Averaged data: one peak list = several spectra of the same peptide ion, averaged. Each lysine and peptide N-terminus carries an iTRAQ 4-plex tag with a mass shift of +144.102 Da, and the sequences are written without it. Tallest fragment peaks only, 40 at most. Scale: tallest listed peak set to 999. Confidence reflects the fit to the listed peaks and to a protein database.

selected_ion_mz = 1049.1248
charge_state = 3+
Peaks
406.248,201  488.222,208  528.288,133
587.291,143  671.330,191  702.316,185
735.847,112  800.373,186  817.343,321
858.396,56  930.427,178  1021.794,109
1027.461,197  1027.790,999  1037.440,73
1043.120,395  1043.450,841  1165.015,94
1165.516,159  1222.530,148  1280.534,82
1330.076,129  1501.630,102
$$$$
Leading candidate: NNDVDDINEEEDEEGNDEDTM(+15.99)KK, 90%
PTMs: oxidation on M21 | Explained intensity: 86%
Annotation:
- 406.248: y(4)++
- 528.288: y(6)++
- 671.330: y(9)++
- 735.847: y(10)++
- 800.373: y(11)++
- 1165.015: y(17)++
- 1222.530: y(18)++
- 488.222: b(3)
- 587.291: b(4)
- 702.316: b(5)
- 817.343: b(6)
- 930.427: b(7)
- 1027.790: precursor-CH4SO+++
- 1043.120: precursor-H2O+++
- 1043.450: precursor-NH3+++
- 1165.516: y(17)++ isotope

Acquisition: Organism: Plasmodium falciparum. The fragmentation method was HCD.